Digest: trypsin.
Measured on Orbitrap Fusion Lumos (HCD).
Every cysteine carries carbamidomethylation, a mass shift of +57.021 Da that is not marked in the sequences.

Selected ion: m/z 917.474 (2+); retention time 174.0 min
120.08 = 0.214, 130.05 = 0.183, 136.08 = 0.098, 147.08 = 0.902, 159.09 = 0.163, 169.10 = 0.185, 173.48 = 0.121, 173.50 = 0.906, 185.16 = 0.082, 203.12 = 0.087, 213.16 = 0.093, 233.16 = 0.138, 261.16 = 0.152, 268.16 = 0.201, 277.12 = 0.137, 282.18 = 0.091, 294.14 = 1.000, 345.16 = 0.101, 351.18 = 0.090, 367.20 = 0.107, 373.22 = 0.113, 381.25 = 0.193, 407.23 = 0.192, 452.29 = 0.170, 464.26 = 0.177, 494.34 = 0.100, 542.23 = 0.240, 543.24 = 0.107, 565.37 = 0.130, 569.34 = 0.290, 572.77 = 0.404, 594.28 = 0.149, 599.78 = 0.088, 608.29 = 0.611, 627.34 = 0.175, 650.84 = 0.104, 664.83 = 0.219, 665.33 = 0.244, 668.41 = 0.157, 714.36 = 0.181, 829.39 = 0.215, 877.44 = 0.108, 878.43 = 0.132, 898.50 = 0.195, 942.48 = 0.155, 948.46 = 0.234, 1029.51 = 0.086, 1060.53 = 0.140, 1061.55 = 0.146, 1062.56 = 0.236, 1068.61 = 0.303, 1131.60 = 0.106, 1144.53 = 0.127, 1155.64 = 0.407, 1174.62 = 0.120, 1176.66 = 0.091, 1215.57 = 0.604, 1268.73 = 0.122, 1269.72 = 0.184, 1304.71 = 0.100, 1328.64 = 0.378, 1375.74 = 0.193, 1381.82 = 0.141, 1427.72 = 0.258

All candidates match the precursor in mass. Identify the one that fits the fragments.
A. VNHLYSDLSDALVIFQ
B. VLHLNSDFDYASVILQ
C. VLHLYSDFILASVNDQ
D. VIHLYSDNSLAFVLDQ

VNHLYSDLSDALVIFQ, choice A. In terms of matched b and y ions, the counts are 16 for A, 2 for B, 2 for C and 4 for D.

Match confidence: 0.99
Ion assignments: F immonium = 120.08; y_1-NH3 = 130.05; Y immonium = 136.08; y_1 = 147.08; internal-IF-CO = 233.16; internal-IF = 261.16; y_2-NH3 = 277.12; y_2 = 294.14; b_3 = 351.18; y_3 = 407.23; b_4 = 464.26; b_10++ = 572.77; b_11-NH3++ = 599.78; b_11++ = 608.29; b_12++ = 664.83; b_12++ isotope = 665.33; b_6 = 714.36; b_7 = 829.39; b_8 = 942.48; b_9 = 1029.51; b_10 = 1144.53; b_11 = 1215.57; b_12 = 1328.64; b_13 = 1427.72